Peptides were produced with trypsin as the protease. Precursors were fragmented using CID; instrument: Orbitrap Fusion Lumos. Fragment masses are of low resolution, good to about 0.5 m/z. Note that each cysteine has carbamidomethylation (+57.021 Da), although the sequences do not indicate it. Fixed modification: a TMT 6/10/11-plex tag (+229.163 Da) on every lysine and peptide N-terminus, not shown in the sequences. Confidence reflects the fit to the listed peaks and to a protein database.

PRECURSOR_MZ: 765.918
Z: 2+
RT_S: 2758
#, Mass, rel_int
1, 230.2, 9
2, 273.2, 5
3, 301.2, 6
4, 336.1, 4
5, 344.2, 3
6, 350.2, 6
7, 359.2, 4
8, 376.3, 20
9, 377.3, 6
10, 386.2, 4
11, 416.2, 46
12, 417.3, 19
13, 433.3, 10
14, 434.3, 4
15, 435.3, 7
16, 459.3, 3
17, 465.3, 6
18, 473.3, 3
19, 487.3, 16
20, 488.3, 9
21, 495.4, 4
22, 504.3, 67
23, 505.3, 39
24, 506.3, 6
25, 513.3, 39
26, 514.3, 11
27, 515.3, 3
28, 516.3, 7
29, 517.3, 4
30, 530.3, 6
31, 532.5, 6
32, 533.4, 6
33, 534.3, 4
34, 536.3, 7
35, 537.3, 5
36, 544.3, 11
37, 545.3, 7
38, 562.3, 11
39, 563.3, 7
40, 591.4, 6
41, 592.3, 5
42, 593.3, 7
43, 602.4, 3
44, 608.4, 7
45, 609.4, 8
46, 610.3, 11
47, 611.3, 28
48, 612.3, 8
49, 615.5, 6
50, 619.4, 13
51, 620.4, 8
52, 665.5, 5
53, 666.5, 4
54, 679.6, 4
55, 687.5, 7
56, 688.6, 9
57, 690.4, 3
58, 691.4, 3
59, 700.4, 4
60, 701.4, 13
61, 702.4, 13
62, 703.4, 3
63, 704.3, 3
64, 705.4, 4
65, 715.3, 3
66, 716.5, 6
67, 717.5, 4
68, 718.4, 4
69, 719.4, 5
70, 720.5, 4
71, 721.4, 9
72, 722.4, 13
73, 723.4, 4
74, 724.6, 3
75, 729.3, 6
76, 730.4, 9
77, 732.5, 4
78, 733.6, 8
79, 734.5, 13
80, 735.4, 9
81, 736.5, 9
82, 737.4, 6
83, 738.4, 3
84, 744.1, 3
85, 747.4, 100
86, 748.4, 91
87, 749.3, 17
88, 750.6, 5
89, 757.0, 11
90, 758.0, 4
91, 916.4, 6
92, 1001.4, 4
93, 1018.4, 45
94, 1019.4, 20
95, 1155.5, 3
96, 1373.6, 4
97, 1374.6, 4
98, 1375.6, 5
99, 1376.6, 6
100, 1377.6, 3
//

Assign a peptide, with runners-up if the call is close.
ASQVSNSDHK
Assignment confidence: 99%

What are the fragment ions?
mz,ion
376.3,y1+
513.3,y2+
715.3,y4+
916.4,y6+
301.2,b1+
516.3,b3+
615.5,b4+
1018.4,b8+
1155.5,b9+
359.2,y1-NH3+
495.4,y2-H2O+
610.3,y3-H2O+
611.3,y3-NH3+
273.2,a1+
757.0,precursor-H2O++
377.3,y1+ M+1
514.3,y2+ M+1
612.3,y3-NH3+ M+1
1019.4,b8+ M+1